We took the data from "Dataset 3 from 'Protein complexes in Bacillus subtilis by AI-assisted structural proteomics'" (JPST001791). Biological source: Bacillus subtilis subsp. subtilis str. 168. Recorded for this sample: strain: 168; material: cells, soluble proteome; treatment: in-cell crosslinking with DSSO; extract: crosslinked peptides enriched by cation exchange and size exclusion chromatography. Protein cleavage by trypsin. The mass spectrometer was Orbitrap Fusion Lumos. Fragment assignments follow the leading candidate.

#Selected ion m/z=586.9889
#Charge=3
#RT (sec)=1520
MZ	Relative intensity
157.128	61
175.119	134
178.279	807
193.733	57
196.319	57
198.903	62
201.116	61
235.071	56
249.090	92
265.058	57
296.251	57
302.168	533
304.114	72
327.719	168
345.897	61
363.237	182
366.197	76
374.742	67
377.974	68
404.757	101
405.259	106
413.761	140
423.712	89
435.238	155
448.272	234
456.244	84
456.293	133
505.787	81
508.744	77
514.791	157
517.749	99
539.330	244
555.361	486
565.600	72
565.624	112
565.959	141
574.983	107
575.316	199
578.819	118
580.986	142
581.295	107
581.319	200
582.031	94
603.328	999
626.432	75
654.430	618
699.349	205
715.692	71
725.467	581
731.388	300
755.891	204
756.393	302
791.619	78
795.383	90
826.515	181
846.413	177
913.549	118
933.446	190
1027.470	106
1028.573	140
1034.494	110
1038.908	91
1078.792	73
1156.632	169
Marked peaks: y1 +R 175.119, y3 +LM[Oxidation] 435.238, y5 +PA 603.328, y5++ 302.168, y6 +Q 731.388, y6++ 366.197, y7 +D 846.413, y7++ 423.712, y8 +S 933.446, y9 +T 1034.494, y9++ 517.749, b4 456.293, b5 +V 555.361, b6 +V 654.430, b6++ 327.719, b7 +A 725.467, b7++ 363.237, b8 +T 826.515, b8++ 413.761, b9 +S 913.549, b10 +D 1028.573, b10++ 514.791, b11 +Q 1156.632, b11++ 578.819, y5-CH4SO 539.330, y9-H2O++ 508.744, b8-H2O++ 404.757, b9-H2O++ 448.272, b10-H2O++ 505.787, a6 626.432, precursor-H2O+++ 580.986, precursor-NH3+++ 581.319, internal-TSD 304.114, b8-H2O++ 13C 405.259
Assignment: RSIVVVATSDQPALM[Oxidation]R, confident
Elemental formula: C74H131N23O24S | Backbone bonds with an ion: 10 of 15 | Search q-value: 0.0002 | Source protein: Flagellum-specific ATP synthase (fliI, P23445) | Protein's organism: Bacillus subtilis | Observed mass: 1757.945 Da